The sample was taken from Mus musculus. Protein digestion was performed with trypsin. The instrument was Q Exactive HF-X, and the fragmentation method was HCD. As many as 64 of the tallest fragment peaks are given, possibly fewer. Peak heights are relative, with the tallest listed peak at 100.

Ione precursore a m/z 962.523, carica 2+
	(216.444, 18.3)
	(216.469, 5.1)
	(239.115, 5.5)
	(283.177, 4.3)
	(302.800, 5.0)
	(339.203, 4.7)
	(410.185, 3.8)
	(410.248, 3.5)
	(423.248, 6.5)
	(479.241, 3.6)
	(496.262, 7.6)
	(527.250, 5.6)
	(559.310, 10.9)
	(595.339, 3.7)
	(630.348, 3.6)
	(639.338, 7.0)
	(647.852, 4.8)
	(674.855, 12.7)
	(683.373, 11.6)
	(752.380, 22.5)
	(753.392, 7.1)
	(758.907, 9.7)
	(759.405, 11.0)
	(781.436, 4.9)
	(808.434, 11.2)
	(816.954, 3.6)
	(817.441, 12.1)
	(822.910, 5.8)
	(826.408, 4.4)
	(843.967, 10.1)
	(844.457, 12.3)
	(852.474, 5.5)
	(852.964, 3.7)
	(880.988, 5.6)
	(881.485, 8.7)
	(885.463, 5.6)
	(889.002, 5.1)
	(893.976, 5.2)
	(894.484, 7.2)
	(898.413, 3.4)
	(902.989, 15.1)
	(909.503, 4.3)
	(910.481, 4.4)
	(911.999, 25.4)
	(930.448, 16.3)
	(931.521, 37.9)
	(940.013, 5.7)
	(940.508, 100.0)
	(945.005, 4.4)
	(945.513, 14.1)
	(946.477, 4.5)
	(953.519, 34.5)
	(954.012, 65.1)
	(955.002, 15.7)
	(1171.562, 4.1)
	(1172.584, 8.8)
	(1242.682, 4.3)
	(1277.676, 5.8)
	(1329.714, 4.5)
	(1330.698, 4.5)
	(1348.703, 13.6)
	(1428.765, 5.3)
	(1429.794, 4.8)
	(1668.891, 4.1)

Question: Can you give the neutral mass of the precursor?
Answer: First m/z − 1.00728, then × 2: 1923.031 Da.

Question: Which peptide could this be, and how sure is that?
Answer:
  THTRVSVQRTQAPAVATT (firm, 99%)

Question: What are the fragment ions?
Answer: 239.12 [b2], 339.20 [internal APAV], 479.24 [b4-17], 496.26 [b4], 559.31 [y6], 595.34 [b5], 630.35 [y7], 639.34 [b11-17(2+)], 647.85 [b11(2+)], 674.86 [b12-17(2+)], 683.37 [b12(2+)], 758.91 [b14-17(2+)], 759.41 [b14-17(2+) 13C], 781.44 [b7], 808.43 [b15-17(2+)], 816.95 [b15(2+)], 843.97 [b16-17(2+)], 852.47 [b16(2+)], 893.98 [b17-18(2+)], 894.48 [b17-17(2+)], 902.99 [b17(2+)], 909.50 [b8], 912.00 [y17(2+)], 953.52 [precursor-18(2+)], 954.01 [precursor-17(2+)], 1242.68 [y12], 1277.68 [b11-17], 1329.71 [y13], 1348.70 [b12-17], 1428.77 [y14], 1668.89 [y16-17]

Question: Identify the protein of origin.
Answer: Small ribosomal subunit protein uS5 (Rps2, P25444), residues 276 to 293.

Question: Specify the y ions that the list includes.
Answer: y6, y7, y12, y13, y14 and y17.

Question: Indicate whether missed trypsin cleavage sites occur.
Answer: 2, located after R4 and R9.